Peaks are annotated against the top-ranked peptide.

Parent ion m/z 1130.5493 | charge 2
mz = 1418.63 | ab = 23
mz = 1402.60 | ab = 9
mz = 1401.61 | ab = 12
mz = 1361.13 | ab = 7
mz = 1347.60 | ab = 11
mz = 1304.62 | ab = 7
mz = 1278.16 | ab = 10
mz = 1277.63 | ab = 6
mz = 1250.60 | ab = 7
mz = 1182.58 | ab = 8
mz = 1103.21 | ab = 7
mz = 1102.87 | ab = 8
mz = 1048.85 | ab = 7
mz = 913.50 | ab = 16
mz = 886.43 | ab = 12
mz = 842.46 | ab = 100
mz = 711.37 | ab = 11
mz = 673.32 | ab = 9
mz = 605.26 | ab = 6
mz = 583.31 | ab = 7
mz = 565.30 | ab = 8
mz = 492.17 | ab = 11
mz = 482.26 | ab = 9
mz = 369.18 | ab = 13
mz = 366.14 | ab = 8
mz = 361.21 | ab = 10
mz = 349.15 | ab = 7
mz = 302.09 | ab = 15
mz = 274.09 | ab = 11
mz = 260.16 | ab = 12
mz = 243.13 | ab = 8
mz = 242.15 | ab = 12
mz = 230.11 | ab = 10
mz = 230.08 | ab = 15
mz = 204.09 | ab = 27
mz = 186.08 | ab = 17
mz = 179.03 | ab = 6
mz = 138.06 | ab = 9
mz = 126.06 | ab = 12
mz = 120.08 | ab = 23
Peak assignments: 260.16 is y(2) +QL; 361.21 is y(3) +T; 842.46 is y(8); 913.50 is y(9) +A; 673.32 is b(7); 886.43 is b(9) +NV; 1347.60 is b(13); 1418.63 is b(14) +A; 242.15 is y(2)-H2O; 243.13 is y(2)-NH3; 1401.61 is b(14)-NH3; 230.11 is internal TQ; 369.18 is internal PGVD; 482.26 is internal PGVDL; 583.31 is internal PGVDLT
Likeliest peptide: NVSTGDVNVEM[+15.9949]NAAPGVDLTQL [strong, 90%]
Modifications: oxidation on M11
Elemental formula: C93H154N26O37S
Precursor mass error: +6.7 ppm
Explained intensity: 50%
Cleavages seen: 6 of 21
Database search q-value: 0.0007
Source protein: Keratin, type I cytoskeletal 10 (KRT10, P13645)
Position in protein: 296-317
Species: Homo sapiens
Neutral mass: 2259.084 Da
Order not shown by the fragments: N1-V7, N8-V9, E10-A13, P15-L19, Q21-L22

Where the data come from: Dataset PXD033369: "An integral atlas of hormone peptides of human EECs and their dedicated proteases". Source organism: Homo sapiens. Sample conditions: genotype: wild type. Protease treatment was omitted before the peptides were measured. Instrument of acquisition: Orbitrap Exploris 480.